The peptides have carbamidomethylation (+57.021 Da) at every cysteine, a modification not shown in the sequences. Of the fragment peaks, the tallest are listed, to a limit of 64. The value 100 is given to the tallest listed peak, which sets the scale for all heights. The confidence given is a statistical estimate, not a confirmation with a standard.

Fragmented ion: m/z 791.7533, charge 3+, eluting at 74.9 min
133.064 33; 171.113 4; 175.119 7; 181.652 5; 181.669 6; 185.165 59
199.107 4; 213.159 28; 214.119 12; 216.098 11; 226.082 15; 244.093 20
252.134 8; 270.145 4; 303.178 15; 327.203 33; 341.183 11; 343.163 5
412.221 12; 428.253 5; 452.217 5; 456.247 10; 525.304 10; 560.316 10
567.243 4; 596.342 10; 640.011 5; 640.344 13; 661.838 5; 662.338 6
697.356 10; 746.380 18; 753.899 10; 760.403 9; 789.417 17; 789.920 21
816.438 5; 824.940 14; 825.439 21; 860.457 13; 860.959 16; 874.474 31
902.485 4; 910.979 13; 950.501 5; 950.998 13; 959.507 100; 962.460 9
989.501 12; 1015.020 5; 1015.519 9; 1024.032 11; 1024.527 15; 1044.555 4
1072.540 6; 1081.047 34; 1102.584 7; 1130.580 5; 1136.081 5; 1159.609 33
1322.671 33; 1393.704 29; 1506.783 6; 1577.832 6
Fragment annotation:
  171.113 int(GL)
  175.119 y1
  185.165 a2
  199.107 int(PT)
  213.159 b2
  214.119 int(VN)
  216.098 int(NE-CO)
  226.082 int(NE-H2O)
  244.093 int(NE)
  252.134 int(PTA-H2O)
  270.145 int(PTA)
  303.178 y2
  327.203 b3
  341.183 int(PTAA)
  343.163 int(VNE)
  412.221 int(PTAAA)
  428.253 a4
  456.247 b4
  525.304 int(PTAAAL)
  560.316 y4
  661.838 y11++
  662.338 y11++ isotope
  697.356 y12++
  746.380 y6
  753.899 y13++
  789.417 y14++
  789.920 y14++ isotope
  824.940 y15++
  825.439 y15++ isotope
  860.457 y16++
  860.959 y16++ isotope
  874.474 y7
  910.979 y17++
  950.501 y18-H2O++
  950.998 y18-NH3++
  959.507 y18++
  989.501 y8
  1015.020 y19-H2O++
  1015.519 y19-NH3++
  1024.032 y19++
  1024.527 y19++ isotope
  1072.540 y20-NH3++
  1081.047 y20++
  1102.584 y9
  1130.580 y21++
  1159.609 y10
  1322.671 y11
  1393.704 y12
  1506.783 y13
  1577.832 y14
ID: IVNEPTAAALAYGLDKGEKEQR
Chance of being right: 0.99
Elemental formula: C103H169N29O35 | Error: +1.9 ppm | Intensity explained: 87% | Protein: Chaperone protein DnaK (dnaK, P9WMJ9) | Protein positions: 144-165 | Protein's organism: Mycobacterium tuberculosis | Order not shown by the fragments: G17-E18, K19-E20

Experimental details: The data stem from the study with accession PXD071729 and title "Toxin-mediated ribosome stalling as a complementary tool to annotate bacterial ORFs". The sample was obtained from Mycobacterium tuberculosis H37Rv. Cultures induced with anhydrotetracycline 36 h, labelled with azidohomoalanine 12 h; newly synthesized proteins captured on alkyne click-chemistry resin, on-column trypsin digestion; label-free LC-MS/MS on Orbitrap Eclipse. Cleaved with trypsin. These spectra were measured on Orbitrap Eclipse.